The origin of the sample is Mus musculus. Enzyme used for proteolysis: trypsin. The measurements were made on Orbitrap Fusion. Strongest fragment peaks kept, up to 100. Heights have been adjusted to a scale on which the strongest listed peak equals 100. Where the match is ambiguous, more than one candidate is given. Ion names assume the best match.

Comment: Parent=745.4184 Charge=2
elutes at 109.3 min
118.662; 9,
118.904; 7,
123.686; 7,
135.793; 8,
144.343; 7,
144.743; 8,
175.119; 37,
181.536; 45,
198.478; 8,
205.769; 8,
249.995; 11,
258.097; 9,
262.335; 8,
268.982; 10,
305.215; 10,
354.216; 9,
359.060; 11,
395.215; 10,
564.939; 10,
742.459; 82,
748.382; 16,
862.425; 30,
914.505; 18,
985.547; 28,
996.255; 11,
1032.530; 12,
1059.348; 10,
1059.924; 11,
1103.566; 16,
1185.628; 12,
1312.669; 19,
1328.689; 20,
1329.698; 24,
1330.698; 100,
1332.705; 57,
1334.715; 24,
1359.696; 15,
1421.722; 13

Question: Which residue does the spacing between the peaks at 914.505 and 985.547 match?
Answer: The residue mass of alanine (A) is 71.037, which matches the gap of 71.042.

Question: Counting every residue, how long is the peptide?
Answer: 12 residues in total.

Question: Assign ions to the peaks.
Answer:
* 175.119 = y1
* 305.215 = intact tag
* 742.459 = y7
* 748.382 = b5
* 862.425 = b6
* 914.505 = y9
* 985.547 = y10
* 1032.530 = b8
* 1103.566 = b9

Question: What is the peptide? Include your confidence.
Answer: [TMTpro]-AEAGDNLGALVR
Confidence: 0.99

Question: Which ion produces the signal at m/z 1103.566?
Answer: m/z: 1103.566 | Ion: b9 | Description: the first 9 residues (AEAGDNLGA), charge 1+

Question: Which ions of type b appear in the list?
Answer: b5, b6, b8 and b9.